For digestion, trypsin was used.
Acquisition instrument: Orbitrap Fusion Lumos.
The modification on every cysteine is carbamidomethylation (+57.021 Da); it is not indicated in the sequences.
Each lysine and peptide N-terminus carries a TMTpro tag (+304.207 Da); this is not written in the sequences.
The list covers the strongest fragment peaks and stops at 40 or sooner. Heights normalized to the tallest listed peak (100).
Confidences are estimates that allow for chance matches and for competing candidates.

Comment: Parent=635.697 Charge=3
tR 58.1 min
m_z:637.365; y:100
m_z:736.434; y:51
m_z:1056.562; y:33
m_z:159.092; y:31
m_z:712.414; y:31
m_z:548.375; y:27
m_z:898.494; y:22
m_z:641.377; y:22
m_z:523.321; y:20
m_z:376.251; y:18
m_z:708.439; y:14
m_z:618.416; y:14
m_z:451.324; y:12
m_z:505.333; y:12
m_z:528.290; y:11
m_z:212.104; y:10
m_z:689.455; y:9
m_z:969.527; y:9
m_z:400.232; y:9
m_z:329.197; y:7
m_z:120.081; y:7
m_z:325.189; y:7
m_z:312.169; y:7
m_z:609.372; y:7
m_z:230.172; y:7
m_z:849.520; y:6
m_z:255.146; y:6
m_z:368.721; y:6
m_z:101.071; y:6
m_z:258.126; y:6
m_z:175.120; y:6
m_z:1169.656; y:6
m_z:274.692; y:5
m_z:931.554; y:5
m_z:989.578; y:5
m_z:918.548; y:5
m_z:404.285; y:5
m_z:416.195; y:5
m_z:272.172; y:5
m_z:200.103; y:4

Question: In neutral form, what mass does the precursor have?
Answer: In daltons, 1904.069, from (m/z − 1.00728) × 3.

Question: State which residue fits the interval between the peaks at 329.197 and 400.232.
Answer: Difference 71.035, in line with alanine (A) (residue mass 71.037).

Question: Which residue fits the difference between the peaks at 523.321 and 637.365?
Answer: Observed 114.044, residue mass 114.043, matched to asparagine (N).

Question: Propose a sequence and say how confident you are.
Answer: AFNVISAWALQAGPR, almost certain, 99%

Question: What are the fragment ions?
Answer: 175.120 y1, 272.172 y2, 329.197 y3, 400.232 y4, 528.290 y5, 641.377 y6, 712.414 y7, 898.494 y8, 969.527 y9, 1056.562 y10, 1169.656 y11, 376.251 b1, 523.321 b2, 637.365 b3, 736.434 b4, 849.520 b5, 255.146 y2-17, 312.169 y3-17, 918.548 b6-18, 989.578 b7-18, 609.372 a3, 708.439 a4, 200.103 int(QA), 258.126 int(AW), 416.195 int(SAWA), 101.071 immonium Q, 120.081 immonium F, 159.092 immonium W

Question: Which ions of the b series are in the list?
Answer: b1, b2, b3, b4 and b5.

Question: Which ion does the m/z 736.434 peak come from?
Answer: m/z 736.434 is identified as b4, representing the first 4 residues (AFNV), charge 1+.